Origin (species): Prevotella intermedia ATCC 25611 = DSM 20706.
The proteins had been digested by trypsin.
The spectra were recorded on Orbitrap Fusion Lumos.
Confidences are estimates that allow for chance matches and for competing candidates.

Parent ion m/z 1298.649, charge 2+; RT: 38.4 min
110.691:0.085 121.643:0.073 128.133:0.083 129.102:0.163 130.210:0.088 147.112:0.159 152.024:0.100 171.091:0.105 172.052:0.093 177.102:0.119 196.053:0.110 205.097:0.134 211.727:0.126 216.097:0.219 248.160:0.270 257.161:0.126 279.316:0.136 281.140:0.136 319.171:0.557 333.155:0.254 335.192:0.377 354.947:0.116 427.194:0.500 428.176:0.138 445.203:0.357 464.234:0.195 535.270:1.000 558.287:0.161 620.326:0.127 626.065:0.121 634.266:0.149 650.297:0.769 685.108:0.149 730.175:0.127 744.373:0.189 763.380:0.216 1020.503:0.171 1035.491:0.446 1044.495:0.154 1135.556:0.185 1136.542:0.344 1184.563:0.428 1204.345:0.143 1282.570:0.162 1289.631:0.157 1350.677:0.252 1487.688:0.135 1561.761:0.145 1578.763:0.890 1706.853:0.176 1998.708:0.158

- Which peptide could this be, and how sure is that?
  GTNTAIGFQKPMTITGGGTLN[Deamidated]AESTK
Assignment confidence: very high
Close rivals: none in contention

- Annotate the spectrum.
  y(1)-18 (129.102), y(1) (147.112), internal GF-28 (177.102), internal GF (205.097), internal TN (216.097), y(2) (248.160), internal QK (257.161), internal GFQ (333.155), y(3) (335.192), b(5)-18 (427.194), b(5)-17 (428.176), b(5) (445.203), y(4) (464.234), y(5) (535.270), b(6) (558.287), y(6) (650.297), b(8)-18 (744.373), y(7) (763.380), y(11) (1035.491), y(12) (1136.542), parent-18(2+) (1289.631), y(14) (1350.677), y(16) (1578.763), y(17) (1706.853)

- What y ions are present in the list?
  y1, y2, y3, y4, y5, y6, y7, y11, y12, y14, y16 and y17.